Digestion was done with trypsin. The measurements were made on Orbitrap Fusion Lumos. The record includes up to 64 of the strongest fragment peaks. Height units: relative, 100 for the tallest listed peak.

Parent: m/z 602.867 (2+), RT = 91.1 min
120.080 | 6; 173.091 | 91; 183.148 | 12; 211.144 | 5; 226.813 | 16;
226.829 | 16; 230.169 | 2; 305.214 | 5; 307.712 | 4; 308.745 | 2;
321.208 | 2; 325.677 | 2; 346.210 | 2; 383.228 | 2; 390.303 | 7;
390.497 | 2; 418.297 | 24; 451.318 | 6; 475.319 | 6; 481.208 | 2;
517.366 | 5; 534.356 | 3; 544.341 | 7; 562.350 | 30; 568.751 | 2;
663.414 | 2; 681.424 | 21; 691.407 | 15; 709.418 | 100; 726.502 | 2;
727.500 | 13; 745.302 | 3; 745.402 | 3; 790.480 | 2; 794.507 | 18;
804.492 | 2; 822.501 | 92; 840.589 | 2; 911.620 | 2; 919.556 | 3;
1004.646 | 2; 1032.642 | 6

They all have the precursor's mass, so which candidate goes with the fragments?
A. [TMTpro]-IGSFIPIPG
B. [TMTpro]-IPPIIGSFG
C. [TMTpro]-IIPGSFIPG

A ([TMTpro]-IGSFIPIPG).

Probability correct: 99%
Matched peaks:
- 120.080: imm(F)
- 173.091: y2
- 183.148: int IP-CO
- 211.144: int IP
- 305.214: whole tag
- 383.228: y4
- 390.303: a1
- 418.297: b1
- 475.319: b2
- 534.356: a3
- 544.341: b3-H2O
- 562.350: b3
- 681.424: a4
- 691.407: b4-H2O
- 709.418: b4
- 794.507: a5
- 804.492: b5-H2O
- 822.501: b5
- 919.556: b6
- 1004.646: a7
- 1032.642: b7